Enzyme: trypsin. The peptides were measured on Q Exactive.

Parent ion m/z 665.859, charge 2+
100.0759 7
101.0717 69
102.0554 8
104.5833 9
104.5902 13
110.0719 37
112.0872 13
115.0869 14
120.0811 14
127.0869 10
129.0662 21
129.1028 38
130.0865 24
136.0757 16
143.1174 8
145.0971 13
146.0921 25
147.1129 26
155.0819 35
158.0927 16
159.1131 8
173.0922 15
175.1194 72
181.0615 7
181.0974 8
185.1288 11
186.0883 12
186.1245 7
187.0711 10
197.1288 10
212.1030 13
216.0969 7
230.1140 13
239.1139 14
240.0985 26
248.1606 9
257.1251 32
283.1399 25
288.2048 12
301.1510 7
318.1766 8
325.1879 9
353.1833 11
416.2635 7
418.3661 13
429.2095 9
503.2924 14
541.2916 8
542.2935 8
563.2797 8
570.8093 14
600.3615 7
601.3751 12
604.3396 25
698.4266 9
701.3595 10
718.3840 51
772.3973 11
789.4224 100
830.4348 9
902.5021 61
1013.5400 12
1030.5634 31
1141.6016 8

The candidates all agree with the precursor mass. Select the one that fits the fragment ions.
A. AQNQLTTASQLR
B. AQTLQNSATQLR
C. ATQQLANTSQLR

C. Ion matches (b and y): 4 for A, 7 for B and 13 for C.

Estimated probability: 0.99
What each peak is:
y7	789.4224
y1	175.1194
immonium Q	101.0717
y8	902.5021
y6	718.3840
b2-H2O	155.0819
int. QQ	257.1251
y9	1030.5634
b3-H2O	283.1399
y5	604.3396
y1-NH3	158.0927
b2	173.0922
y10-H2O++	570.8093
y4	503.2924
immonium R-NH3	112.0872
int. TQ	230.1140
a2	145.0971
int. TQ-H2O	212.1030
y2	288.2048
int. AN	186.0883
y9-NH3	1013.5400
int. LA	185.1288
y7-NH3	772.3973
y6-NH3	701.3595
b4	429.2095
b5	542.2935
y10-NH3	1141.6016
y3	416.2635
int. NT	216.0969
b3	301.1510